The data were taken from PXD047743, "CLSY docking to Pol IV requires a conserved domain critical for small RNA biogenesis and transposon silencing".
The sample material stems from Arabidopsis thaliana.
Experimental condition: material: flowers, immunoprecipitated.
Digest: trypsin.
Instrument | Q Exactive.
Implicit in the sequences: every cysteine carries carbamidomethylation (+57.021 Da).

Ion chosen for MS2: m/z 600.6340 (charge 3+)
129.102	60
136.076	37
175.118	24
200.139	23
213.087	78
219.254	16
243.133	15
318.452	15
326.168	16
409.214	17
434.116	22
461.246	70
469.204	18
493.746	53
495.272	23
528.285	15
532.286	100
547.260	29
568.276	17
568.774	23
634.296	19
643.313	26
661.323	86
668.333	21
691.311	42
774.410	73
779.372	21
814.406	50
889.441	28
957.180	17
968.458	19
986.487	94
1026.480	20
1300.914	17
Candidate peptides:
* AKQQETQPDLEAGQTR | very high, 99%
Order not shown by the fragments: A1-K2, Q3-Q7, G13-T15
What each peak is:
| m/z | ion |
|---|---|
| 175.118 | y1 |
| 461.246 | y4 |
| 532.286 | y5 |
| 661.323 | y6 |
| 774.410 | y7 |
| 889.441 | y8 |
| 986.487 | y9 |
| 493.746 | y9++ |
| 200.139 | b2 |
| 814.406 | b7 |
| 1026.480 | b9 |
| 643.313 | y6-H2O |
| 568.276 | b5-NH3 |
| 668.333 | b6-H2O |
| 213.087 | internal PD |
| 243.133 | internal LE |
| 326.168 | internal PDL |